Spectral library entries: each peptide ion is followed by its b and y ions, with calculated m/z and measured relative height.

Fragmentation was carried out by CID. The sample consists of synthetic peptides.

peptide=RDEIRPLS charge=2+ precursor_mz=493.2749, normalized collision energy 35
829.441|140 y7
714.414|320 y6
670.363|150 b5
585.372|779 y5
514.262|150 b4
472.288|90 y4
440.754|929 b7²⁺
415.224|40 y7²⁺
401.178|999 b3
384.212|120 b6²⁺
335.685|589 b5²⁺
316.187|200 y3
272.135|390 b2

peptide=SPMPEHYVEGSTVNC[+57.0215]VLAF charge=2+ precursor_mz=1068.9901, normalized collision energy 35
1821.848|23 y16
1787.773|45 b16
1688.704|34 b15
1528.674|136 b14
1458.693|23 y13
1414.631|409 b13
1315.562|68 b12
1295.630|34 y12
1214.515|170 b11
1196.562|182 y11
1127.483|114 b10
1025.474|45 y18²⁺
1010.498|57 y9
986.451|999 b18²⁺
976.948|34 y17²⁺
950.932|749 b17²⁺
941.419|624 b8
923.466|159 y8
911.427|182 y16²⁺
894.390|443 b16²⁺
862.901|57 y15²⁺
844.856|159 b15²⁺
842.350|136 b7
822.418|68 y7
798.380|34 y14²⁺
764.840|23 b14²⁺
723.349|136 y6
679.287|23 b6
658.285|23 b12²⁺
609.307|45 y5
542.228|23 b5
449.276|11 y4
350.207|11 y3

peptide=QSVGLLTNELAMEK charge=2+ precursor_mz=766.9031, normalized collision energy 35
1386.693|64 b13
1317.708|129 y12
1257.651|32 b12
1218.640|354 y11
1161.618|97 y10
1126.610|64 b11
1055.573|64 b10
1048.534|967 y9
935.450|999 y8
834.403|322 y7
720.360|129 y6
702.874|64 y13²⁺
699.404|32 b7
659.358|97 y12²⁺
609.824|64 y11²⁺
598.356|64 b6
591.317|97 y5
581.313|258 y10²⁺
485.272|32 b5
478.233|258 y4
468.229|322 y8²⁺
407.196|193 y3
315.166|32 b3
276.155|64 y2

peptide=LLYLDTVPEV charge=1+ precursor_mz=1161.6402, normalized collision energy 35
1044.561|30 b9
818.466|999 b7
772.409|50 y7
719.397|50 b6
618.350|100 b5
544.298|10 y5
503.323|20 b4
390.239|20 b3
344.182|10 y3

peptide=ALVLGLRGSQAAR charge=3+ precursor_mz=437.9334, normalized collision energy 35
620.878|20 y12²⁺
589.305|30 y6
564.336|969 y11²⁺
532.284|20 y5
514.802|619 y10²⁺
498.303|10 b10²⁺
458.260|999 y9²⁺
454.302|20 b5
445.252|10 y4
429.749|110 y8²⁺
397.281|190 b4
373.207|30 y7²⁺
362.247|40 b7²⁺
317.193|20 y3
284.197|220 b3
185.128|210 b2

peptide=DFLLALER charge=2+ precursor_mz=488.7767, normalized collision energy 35
802.435|50 b7
714.451|619 y6
673.392|150 b6
601.367|919 y5
560.308|280 b5
431.263|20 y7²⁺
417.246|390 y3
376.187|999 b3
357.729|100 y6²⁺
304.162|180 y2
263.103|509 b2
175.119|130 y1